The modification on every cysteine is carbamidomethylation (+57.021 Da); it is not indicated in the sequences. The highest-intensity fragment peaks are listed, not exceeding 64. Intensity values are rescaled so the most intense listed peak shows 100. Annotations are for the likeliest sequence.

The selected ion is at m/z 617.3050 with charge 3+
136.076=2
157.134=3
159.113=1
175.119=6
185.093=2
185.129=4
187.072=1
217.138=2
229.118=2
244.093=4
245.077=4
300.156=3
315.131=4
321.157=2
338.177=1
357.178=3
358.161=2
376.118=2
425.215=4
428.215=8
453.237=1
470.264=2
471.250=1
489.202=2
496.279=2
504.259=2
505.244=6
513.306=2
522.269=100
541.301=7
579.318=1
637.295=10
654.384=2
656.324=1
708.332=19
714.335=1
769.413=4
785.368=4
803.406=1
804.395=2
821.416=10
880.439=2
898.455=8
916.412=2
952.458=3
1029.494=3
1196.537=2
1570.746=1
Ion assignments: y1+ +R at 175.119, y3+ +SY at 425.215, y4+ +P at 522.269, y5+ +D at 637.295, y6+ +A at 708.332, y7+ +L at 821.416, y8+ +M at 952.458, y10+ +DE at 1196.537, b2+ +IA at 185.129, b3+ +D at 300.156, b4+ +Q at 428.215, b5+ +L at 541.301, b6+ +L at 654.384, b7+ +D at 769.413, b8+ +E at 898.455, b9+ +M at 1029.494, y2-NH3+ at 321.157, y4-H2O+ at 504.259, y4-NH3+ at 505.244, y7-H2O+ at 803.406, y7-NH3+ at 804.395, b8-H2O+ at 880.439, a2+ at 157.134, a5+ at 513.306, internal PS at 185.093, internal AD at 187.072, internal LD at 229.118, internal DQ at 244.093, internal DE at 245.077, internal ADQ at 315.131, internal DQL at 357.178, internal LDE at 358.161, internal DEM at 376.118, internal DQLL at 470.264, internal LLDE at 471.250, internal LDEM at 489.202, imm. Y at 136.076
Peptide matches:
1) IADQLLDEMLADPSYR, firm, 99%
Modifications: none | Chemical formula: C80H128N20O28S | Theoretical neutral mass: 1848.8928 Da | Mass error: +0.2 ppm | Measured neutral mass: 1848.893 Da

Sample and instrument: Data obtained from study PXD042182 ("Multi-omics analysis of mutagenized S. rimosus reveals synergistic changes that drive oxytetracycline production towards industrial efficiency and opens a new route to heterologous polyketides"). Taxon: Streptomyces rimosus subsp. rimosus. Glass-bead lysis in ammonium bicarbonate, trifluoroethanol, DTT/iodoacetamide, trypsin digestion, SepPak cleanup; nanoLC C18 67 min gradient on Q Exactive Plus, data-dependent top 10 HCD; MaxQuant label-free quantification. Conditions of this sample: material: cells. For digestion, trypsin was used. Note that fragments of known charge are reported as if singly charged.